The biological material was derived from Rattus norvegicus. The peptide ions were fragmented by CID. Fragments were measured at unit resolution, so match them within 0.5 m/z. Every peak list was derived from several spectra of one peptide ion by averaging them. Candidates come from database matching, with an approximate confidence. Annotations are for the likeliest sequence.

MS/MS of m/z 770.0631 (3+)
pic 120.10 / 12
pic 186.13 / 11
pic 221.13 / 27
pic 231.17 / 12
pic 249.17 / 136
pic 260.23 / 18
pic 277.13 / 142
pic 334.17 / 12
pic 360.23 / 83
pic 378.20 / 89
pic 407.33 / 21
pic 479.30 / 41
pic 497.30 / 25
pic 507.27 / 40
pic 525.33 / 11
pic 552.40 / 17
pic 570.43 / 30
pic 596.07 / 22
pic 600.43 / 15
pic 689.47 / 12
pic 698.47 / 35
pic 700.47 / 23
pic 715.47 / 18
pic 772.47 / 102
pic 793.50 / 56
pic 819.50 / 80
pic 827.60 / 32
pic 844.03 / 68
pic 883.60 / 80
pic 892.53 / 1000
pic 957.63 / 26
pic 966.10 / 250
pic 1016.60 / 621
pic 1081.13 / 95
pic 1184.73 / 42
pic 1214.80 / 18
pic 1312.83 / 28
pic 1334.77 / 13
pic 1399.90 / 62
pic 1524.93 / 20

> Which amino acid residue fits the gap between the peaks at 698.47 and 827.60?
It works out to 129.13, which fits glutamate (E) (residue mass 129.04).

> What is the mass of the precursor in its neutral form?
Neutral mass: 2307.167 Da; formula: (m/z − 1.00728) × 3.

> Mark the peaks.
y3 +FIK (407.33) | y4 +Y (570.43) | y5 +K (698.47) | y6 +E (827.60) | y9 +DEL (1184.73) | y10 +K (1312.83) | y11 +S (1399.90) | y11++ (700.47) | y13++ +SV (793.50) | y14++ +T (844.03) | y15++ +P (892.53) | y16++ +F (966.10) | y17++ +T (1016.60) | y18++ +E (1081.13) | b2 +FE (277.13) | b3 +T (378.20) | b4 +F (525.33) | y4-H2O (552.40) | y15-H2O++ (883.60) | b3-H2O (360.23) | b4-H2O (507.27) | a2 (249.17) | a4 (497.30)

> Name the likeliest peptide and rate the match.
1. FETFPTSVSKDELEKYFIK, probability 99%

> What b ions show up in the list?
b2, b3 and b4.

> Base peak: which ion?
At m/z 892.53 the ion is y15++, which denotes the last 15 residues (PTSVSKDELEKYFIK), charge 2+.

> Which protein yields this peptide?
UDP-glucuronosyltransferase 2B37 (Ugt2b37, P19488), residues 74 to 92.